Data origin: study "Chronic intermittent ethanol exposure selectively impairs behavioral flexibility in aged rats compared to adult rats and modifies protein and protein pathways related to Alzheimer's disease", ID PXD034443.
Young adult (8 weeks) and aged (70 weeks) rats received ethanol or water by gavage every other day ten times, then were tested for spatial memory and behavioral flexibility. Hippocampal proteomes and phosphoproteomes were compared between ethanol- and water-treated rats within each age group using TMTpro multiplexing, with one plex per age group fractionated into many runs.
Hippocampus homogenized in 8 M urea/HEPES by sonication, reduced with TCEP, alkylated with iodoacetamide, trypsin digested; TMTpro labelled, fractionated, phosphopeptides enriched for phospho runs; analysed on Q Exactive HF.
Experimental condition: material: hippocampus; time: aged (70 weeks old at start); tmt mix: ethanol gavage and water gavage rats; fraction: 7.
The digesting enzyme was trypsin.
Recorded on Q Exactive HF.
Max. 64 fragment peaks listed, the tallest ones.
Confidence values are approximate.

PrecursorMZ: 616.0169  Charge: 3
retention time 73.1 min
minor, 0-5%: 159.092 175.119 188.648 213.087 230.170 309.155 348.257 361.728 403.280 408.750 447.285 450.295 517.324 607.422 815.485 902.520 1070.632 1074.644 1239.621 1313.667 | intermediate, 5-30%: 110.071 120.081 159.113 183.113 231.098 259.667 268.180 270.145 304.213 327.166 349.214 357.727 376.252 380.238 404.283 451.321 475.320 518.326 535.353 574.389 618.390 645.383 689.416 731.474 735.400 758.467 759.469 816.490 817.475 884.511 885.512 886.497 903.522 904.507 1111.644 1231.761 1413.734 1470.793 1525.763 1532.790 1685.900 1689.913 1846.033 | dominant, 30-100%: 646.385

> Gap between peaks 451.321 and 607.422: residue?
A residue mass of 156.101, that of arginine (R), matches the observed gap of 156.101.

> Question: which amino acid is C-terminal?
Lysine [K].

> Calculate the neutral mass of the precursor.
1845.029 Da, which is the difference m/z − 1.00728 multiplied by 3.

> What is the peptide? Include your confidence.
* (+304.21)-APFDLFEN(+0.98)RK(+304.21) | 98%

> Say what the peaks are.
y_9 at 1470.793, y_2++ at 304.213, precursor at 1846.033, b_1 at 376.252, y_1 at 451.321, immonium F at 120.081, y_6 at 1111.644, b_4 at 735.400, a_1 at 348.257, b_8 at 1239.621, y_3++ at 361.728, y_2 at 607.422

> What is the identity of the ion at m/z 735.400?
Ion: b_4. m/z: 735.400. Corresponds to the first 4 residues (APFD), charge 1+.

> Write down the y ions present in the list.
y1, y2, y3, y6 and y9.

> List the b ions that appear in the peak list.
b1, b4 and b8.